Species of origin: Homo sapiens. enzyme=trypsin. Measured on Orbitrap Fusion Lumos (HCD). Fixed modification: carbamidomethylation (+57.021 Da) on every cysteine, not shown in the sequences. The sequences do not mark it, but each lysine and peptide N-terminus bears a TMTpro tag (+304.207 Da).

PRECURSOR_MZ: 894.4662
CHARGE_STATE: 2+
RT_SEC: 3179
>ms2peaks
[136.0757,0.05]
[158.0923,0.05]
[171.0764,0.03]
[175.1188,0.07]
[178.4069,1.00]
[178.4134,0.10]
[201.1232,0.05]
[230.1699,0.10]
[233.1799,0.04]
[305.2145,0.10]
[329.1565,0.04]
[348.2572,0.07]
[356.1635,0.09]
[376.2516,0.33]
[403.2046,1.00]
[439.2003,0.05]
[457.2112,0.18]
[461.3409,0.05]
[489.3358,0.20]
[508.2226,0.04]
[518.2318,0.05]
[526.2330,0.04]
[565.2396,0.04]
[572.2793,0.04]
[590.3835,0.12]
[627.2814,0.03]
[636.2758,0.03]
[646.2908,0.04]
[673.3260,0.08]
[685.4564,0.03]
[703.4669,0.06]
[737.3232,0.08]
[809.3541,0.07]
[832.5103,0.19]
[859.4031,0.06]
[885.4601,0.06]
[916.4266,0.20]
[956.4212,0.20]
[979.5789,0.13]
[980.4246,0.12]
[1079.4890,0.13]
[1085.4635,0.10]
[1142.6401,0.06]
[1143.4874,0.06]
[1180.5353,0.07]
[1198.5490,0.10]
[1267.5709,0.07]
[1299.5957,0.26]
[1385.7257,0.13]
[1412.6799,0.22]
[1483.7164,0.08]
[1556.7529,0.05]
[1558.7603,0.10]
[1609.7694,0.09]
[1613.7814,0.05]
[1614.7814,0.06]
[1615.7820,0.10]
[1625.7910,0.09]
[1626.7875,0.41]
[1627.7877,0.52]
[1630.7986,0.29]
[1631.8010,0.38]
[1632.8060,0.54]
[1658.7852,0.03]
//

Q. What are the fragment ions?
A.
- y(1), 175.1188
- y(4), 403.2046
- y(5), 518.2318
- y(6), 646.2908
- y(7), 809.3541
- y(8), 956.4212
- y(9), 1085.4635
- y(10), 1198.5490
- y(11), 1299.5957
- y(12), 1412.6799
- b(1), 376.2516
- b(2), 489.3358
- b(3), 590.3835
- b(4), 703.4669
- b(5), 832.5103
- b(6), 979.5789
- b(7), 1142.6401
- b(9), 1385.7257
- y(1)-NH3, 158.0923
- y(3)-NH3, 329.1565
- y(10)-H2O, 1180.5353
- b(4)-H2O, 685.4564
- a(1), 348.2572
- a(2), 461.3409
- prec-H2O^2+, 885.4601
- internal FYQ, 439.2003
- immonium Y, 136.0757
- cleaved tag, 305.2145

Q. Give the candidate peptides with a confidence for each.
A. AITLEFYQDGNGR
How sure: very strong, 99%

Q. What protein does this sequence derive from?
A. BOS complex subunit NOMO1 (NOMO1, Q15155), residues 599 to 611 (shared; other genes: 2).

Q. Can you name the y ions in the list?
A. y1, y4, y5, y6, y7, y8, y9, y10, y11 and y12.

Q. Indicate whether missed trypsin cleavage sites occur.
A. None present.

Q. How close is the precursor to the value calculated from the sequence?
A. The error is +0.2 ppm, given a calculated m/z of 894.4660.